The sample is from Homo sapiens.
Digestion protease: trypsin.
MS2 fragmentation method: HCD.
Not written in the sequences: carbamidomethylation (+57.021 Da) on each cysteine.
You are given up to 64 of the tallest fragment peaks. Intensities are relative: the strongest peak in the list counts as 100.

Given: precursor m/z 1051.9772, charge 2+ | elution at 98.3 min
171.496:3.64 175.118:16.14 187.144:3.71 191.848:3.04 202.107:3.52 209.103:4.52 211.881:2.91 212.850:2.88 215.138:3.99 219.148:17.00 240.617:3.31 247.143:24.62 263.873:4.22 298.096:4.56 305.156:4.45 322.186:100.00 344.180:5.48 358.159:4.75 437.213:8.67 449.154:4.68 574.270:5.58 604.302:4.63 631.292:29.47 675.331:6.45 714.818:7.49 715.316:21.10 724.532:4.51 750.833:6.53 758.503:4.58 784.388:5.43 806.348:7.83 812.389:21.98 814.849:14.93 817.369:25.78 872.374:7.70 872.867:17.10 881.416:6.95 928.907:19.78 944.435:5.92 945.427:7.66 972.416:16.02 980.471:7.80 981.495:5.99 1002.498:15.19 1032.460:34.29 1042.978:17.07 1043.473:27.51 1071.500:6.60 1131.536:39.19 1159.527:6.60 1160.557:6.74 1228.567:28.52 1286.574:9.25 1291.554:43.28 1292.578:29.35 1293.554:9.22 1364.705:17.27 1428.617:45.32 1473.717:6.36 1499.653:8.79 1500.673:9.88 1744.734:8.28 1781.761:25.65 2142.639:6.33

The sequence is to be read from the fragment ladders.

The precursor at m/z 1051.9772, charge 2+, has a neutral mass of 2101.940 Da.

From the C-terminus, the y series, with water plus one proton (19.018) as its origin:
y1 175.118: +156.100 = R
y2 322.186: +147.068 = F
y3 437.213: +115.027 = D
y4 574.270: +137.057 = H
y5 631.292: +57.022 = G
y6 817.369: +186.077 = W
y7 945.427: +128.058 = Q
y8 1032.460: +87.033 = S
y9 1131.536: +99.076 = V
y10 1291.554: +160.018 = C(+57.02)
y11 1428.617: +137.063 = H
y12 1499.653: +71.036 = A
MH+ exceeds the last y ion by 603.29, corresponding to a stretch of undetermined residues

From a start of one proton (1.007), the b ions read from the N-terminal end:
b2 247.143: +246.136 = maybe F + V; order not shown
b? 675.331: +428.188 = a stretch of undetermined residues
b? 812.389: +137.058 = H
b? 972.416: +160.027 = C(+57.02)
b? 1286.574: +314.158 = maybe K + W; order not shown
b? 1781.761: +495.187 = a stretch of undetermined residues
From the last b ion to the whole peptide (MH+, less water): 303.18 = maybe F + R; order not shown

Across the two ladders, b 247.143 to the complement of y 1499.653: 357.16 = a stretch of undetermined residues

Together the steps give <gap 246.136><gap 357.16>AHCVSQWGHDFR, with each open stretch written as its mass.

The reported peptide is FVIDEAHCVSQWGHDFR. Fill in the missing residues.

Gap 246.136 -> FV (246.137)
Gap 357.16 -> IDE (357.154)
Total: 2101.943 Da calculated, 2101.940 Da from the precursor.

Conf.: 99%
Assigned peaks: 175.118 -> y1 | 209.103 -> internal AH | 219.148 -> a2 | 247.143 -> b2 | 298.096 -> internal HC | 305.156 -> y2-NH3 | 322.186 -> y2 | 358.159 -> internal IDE | 437.213 -> y3 | 574.270 -> y4 | 631.292 -> y5 | 675.331 -> b6 | 714.818 -> y11²⁺ | 812.389 -> b7 | 814.849 -> y13²⁺ | 817.369 -> y6 | 928.907 -> y15²⁺ | 945.427 -> y7 | 972.416 -> b8 | 1032.460 -> y8 | 1042.978 -> parent-H2O²⁺ | 1043.473 -> parent-H2O²⁺ isotope | 1131.536 -> y9 | 1286.574 -> b11 | 1291.554 -> y10 | 1428.617 -> y11 | 1499.653 -> y12 | 1781.761 -> b15